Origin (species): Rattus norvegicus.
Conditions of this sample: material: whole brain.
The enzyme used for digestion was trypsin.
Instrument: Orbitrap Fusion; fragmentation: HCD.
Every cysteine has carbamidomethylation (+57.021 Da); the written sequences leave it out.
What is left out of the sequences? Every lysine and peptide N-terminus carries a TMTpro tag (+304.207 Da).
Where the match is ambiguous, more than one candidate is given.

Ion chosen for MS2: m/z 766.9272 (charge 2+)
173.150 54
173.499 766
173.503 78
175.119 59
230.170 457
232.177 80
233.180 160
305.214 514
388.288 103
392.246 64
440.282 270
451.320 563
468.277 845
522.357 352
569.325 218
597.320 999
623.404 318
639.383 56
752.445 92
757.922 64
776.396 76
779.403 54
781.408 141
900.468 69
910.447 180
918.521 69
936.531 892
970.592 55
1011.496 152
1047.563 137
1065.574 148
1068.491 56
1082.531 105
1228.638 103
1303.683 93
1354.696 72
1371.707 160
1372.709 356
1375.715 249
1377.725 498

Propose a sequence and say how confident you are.
YEPSETAK
Est. probability: 0.99

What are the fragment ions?
305.214: intact tag, 440.282: a1, 451.320: y1, 468.277: b1, 522.357: y2, 569.325: a2, 597.320: b2, 623.404: y3, 752.445: y4, 757.922: parent-18^2+, 781.408: b4, 910.447: b5, 918.521: y6-18, 936.531: y6, 1011.496: b6, 1047.563: y7-18, 1065.574: y7, 1082.531: b7